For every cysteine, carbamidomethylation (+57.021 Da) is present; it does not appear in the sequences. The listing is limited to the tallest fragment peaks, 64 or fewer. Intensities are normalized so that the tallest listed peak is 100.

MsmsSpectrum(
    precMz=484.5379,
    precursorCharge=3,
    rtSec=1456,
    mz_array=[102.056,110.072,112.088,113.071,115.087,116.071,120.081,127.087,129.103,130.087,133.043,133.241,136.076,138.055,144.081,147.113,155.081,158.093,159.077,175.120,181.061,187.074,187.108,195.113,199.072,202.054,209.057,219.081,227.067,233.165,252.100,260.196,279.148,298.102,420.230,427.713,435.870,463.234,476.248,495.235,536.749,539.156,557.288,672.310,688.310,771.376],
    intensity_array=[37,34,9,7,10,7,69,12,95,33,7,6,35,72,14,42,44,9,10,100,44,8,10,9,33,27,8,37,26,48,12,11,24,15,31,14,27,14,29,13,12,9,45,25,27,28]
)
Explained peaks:
y1 +K: 147.113
y2 +L: 260.196
y3 +C: 420.230
y4 +H: 557.288
y4(2+): 279.148
y5 +D: 672.310
y6 +V: 771.376
y8(2+) +AM[Oxidation]: 495.235
y1-H2O: 129.103
y1-NH3: 130.087
y8-CH4SO(2+): 463.234
b2-H2O: 227.067
b3-H2O: 298.102
a1: 102.056
imm. H: 110.072
imm. C(cam): 133.043
Candidate: EDAM[Oxidation]AM[Oxidation]VDHCLK, 99%
Mods: oxidation on M4 and oxidation on M6 | Error: +1.9 ppm | Bonds covered: 7 of 11 | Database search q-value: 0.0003 | Protein's organism: Homo sapiens | Measured neutral mass: 1450.592 Da

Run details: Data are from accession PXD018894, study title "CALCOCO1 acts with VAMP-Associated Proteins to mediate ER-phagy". Material from Homo sapiens was analysed. The study asks which proteins interact with the autophagy receptor CALCOCO1 and how it mediates ER-phagy. EGFP-CALCOCO1 was immunoprecipitated from stably expressing HEK293 cells and bound proteins were identified by mass spectrometry, filtered against a GFP control pull-down. Sample details: strain: Flp-In T-REx HEK293; material: cell lysate; genotype: stable expression of EGFP-CALCOCO1; treatment: bait: EGFP-CALCOCO1; extract: GFP immunoprecipitate. Digest: trypsin. Spectra from Q Exactive, fragmentation method HCD.